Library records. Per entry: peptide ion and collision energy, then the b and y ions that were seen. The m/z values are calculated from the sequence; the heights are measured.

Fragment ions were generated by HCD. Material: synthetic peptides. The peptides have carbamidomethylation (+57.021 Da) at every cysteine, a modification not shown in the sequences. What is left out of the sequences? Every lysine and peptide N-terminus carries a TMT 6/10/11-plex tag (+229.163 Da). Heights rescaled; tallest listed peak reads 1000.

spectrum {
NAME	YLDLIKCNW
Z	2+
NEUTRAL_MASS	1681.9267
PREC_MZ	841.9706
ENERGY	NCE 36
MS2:
393.234[380] [b1]
506.318[150] [b2]
602.889[130] [b6^2+]
621.345[1000] [b3]
682.904[100] [b7^2+]
734.429[470] [b4]
739.926[210] [b8^2+]
836.429[450] [y4]
847.513[410] [b5]
949.513[190] [y5]
1062.597[340] [y6]
1177.624[190] [y7]
1204.771[20] [b6]
1290.708[190] [y8]
}

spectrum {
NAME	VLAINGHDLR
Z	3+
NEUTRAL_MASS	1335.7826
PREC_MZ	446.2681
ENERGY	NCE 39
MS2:
175.119[190] [y1]
270.648[120] [y4^2+]
288.203[790] [y2]
299.159[50] [y5^2+]
329.239[440] [b1]
356.180[20] [y6^2+]
403.230[200] [y3]
442.323[800] [b2]
513.360[1000] [b3]
540.289[70] [y4]
597.310[140] [y5]
626.444[120] [b4]
711.353[190] [y6]
740.487[40] [b5]
797.508[30] [b6]
824.437[20] [y7]
895.474[10] [y8]
}

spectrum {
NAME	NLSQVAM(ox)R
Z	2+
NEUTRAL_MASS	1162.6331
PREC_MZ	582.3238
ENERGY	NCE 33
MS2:
175.119[1000] [y1]
322.154[80] [y2]
344.213[630] [b1]
393.191[80] [y3]
457.297[430] [b2]
544.329[310] [b3]
672.388[800] [b4]
707.350[180] [y6]
771.456[650] [b5]
820.435[160] [y7]
842.493[790] [b6]
989.529[170] [b7]
}

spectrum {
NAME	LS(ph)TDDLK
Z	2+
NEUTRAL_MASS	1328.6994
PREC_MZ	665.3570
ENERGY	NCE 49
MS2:
343.254[640] [b1]
376.276[1000] [y1]
489.360[850] [y2]
604.387[240] [y3]
719.414[50] [y4]
820.461[40] [y5]
}

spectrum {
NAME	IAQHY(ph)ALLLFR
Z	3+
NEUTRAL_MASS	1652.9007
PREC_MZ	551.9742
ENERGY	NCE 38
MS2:
175.119[230] [y1]
322.187[110] [y2]
340.208[480] [b4^2+]
343.254[130] [b1]
414.291[270] [b2]
435.271[200] [y3]
461.723[600] [b5^2+]
497.241[530] [b6^2+]
542.350[1000] [b3]
548.355[270] [y4]
553.784[200] [b7^2+]
556.786[150] [y8^2+]
610.326[30] [b8^2+]
656.334[30] [y10^2+]
661.440[260] [y5]
679.409[100] [b4]
732.477[480] [y6]
975.506[280] [y7]
1112.565[30] [y8]
}

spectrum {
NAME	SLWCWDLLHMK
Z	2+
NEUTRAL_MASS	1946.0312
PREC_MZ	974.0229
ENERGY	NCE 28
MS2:
317.202[280] [b1]
376.276[740] [y1]
430.286[500] [b2]
507.316[690] [y2]
616.366[430] [b3]
644.375[1000] [y3]
757.459[230] [y4]
776.396[370] [b4]
786.389[130] [b10^2+]
870.543[840] [y5]
985.570[280] [y6]
1077.503[790] [b6]
1190.587[220] [b7]
1303.671[460] [b8]
1331.680[240] [y8]
1440.730[220] [b9]
}

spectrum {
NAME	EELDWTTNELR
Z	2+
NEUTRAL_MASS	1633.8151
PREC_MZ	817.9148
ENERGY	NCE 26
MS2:
175.119[200] [y1]
288.203[600] [y2]
359.213[200] [b1]
488.255[200] [b2]
716.366[1000] [b4]
919.463[800] [y7]
1347.627[200] [b9]
}

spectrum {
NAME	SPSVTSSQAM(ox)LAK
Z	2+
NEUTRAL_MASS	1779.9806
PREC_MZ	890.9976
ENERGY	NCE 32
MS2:
317.202[1000] [b1]
376.276[562] [y1]
447.313[375] [y2]
501.287[125] [b3]
560.397[250] [y3]
600.355[312] [b4]
701.403[312] [b5]
707.432[62] [y4]
732.900[250] [y12^2+]
778.469[125] [y5]
788.435[125] [b6]
875.467[125] [b7]
993.560[62] [y7]
1003.526[188] [b8]
1074.563[188] [b9]
1080.592[125] [y8]
1181.640[188] [y9]
1221.598[62] [b10]
1334.682[62] [b11]
1405.719[125] [b12]
1464.793[312] [y12]
}

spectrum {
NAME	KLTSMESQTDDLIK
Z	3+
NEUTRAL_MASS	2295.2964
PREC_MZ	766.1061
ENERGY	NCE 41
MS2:
294.218[170] [b1^2+]
350.760[100] [b2^2+]
376.276[1000] [y1]
401.284[290] [b3^2+]
444.800[530] [b4^2+]
489.360[520] [y2]
510.320[240] [b5^2+]
574.841[550] [b6^2+]
587.428[260] [b1]
602.444[370] [y3]
618.357[240] [b7^2+]
682.386[140] [b8^2+]
700.512[100] [b2]
717.471[230] [y4]
732.910[30] [b9^2+]
790.424[70] [b10^2+]
801.560[80] [b3]
832.498[170] [y5]
847.937[170] [b11^2+]
888.592[130] [b4]
933.545[140] [y6]
1019.632[80] [b5]
1061.604[30] [y7]
1148.675[140] [b6]
1235.707[40] [b7]
1277.679[10] [y9]
1363.766[10] [b8]
1408.719[10] [y10]
1579.840[10] [b10]
1694.867[10] [b11]
}

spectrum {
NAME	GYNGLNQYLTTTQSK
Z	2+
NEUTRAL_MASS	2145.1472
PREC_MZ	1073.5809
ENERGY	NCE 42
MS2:
287.192[680] [b1]
376.276[1000] [y1]
450.255[470] [b2]
463.308[480] [y2]
564.298[460] [b3]
591.366[200] [y3]
621.319[760] [b4]
692.414[230] [y4]
734.403[340] [b5]
793.462[160] [y5]
848.446[340] [b6]
894.509[200] [y6]
976.505[290] [b7]
1007.593[80] [y7]
1139.568[100] [b8]
1170.657[80] [y8]
}